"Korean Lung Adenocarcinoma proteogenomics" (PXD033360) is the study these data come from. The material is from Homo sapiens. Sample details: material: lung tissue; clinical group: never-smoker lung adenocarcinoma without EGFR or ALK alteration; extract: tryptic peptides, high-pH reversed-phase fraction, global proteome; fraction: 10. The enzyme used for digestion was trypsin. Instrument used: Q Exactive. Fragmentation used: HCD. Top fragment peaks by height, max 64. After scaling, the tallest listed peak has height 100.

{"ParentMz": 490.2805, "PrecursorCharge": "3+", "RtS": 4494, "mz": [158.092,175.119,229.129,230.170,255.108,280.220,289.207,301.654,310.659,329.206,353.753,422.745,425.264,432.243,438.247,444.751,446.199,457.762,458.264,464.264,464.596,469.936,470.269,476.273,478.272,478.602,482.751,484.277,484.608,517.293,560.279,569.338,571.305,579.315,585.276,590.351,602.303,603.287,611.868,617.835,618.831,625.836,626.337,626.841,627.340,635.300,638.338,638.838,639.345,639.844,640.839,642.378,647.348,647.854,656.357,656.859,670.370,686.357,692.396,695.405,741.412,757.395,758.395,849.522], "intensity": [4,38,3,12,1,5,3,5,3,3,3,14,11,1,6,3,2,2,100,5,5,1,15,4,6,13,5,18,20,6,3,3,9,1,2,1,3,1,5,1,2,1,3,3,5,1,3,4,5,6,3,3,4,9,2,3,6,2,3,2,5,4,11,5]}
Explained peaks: 175.119 [y1], 310.659 [y5^2], 849.522 [b3], 425.264 [b3^2], 590.351 [b6^2], 647.854 [b7^2], 158.092 [y1-NH3], 602.303 [y5-H2O], 603.287 [y5-NH3], 301.654 [y5-H2O^2], 639.345 [b7-NH3^2], 484.277 [precursor-H2O^3], 484.608 [precursor-NH3^3], 446.199 [int DSSR], 230.170 [cleaved tag], 639.844 [b7-NH3^2 M+1]
Potential peptides:
1) (tmt)-K(tmt)FDSSRDR [leaning, 75%]
Precursor neutral mass: 1467.820 Da